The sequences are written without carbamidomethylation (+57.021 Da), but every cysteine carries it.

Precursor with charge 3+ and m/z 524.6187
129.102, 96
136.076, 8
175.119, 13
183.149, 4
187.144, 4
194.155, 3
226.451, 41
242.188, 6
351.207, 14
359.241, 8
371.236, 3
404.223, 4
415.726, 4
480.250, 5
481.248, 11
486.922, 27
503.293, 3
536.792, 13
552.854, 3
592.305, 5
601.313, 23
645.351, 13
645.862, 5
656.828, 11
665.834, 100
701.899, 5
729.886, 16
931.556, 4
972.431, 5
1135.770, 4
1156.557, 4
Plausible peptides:
  LKEELEEARDIAR (high)
Molecular formula: C66H114N20O24
Calculated monoisotopic mass: 1570.8315 Da
Bonds covered: 9 of 12
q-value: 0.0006
Protein match: Eukaryotic translation initiation factor 4 gamma 1 (EIF4G1, Q04637)
Taxon: Homo sapiens
Ions assigned:
129.102, 96 "?"
136.076, 8 "?"
175.119, 13 "y1"
183.149, 4 "?"
187.144, 4 "?"
194.155, 3 "?"
226.451, 41 "?"
242.188, 6 "b2"
351.207, 14 "y6 2+"
359.241, 8 "y3"
371.236, 3 "?"
404.223, 4 "?"
415.726, 4 "y7 2+"
480.250, 5 "y8 2+"
481.248, 11 "?"
486.922, 27 "y12 3+"
503.293, 3 "?"
536.792, 13 "y9 2+"
552.854, 3 "?"
592.305, 5 "y10-H2O 2+"
601.313, 23 "y10 2+"
645.351, 13 "?"
645.862, 5 "?"
656.828, 11 "y11-H2O 2+"
665.834, 100 "y11 2+"
701.899, 5 "?"
729.886, 16 "y12 2+"
931.556, 4 "?"
972.431, 5 "?"
1135.770, 4 "?"
1156.557, 4 "?"

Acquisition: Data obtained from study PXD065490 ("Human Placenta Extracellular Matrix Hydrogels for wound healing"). Sampled organism(s): Homo sapiens. The sample: material: decellularized placental extracellular matrix. The digest was prepared with trypsin. Mass spectrometer used: Orbitrap Exploris 480.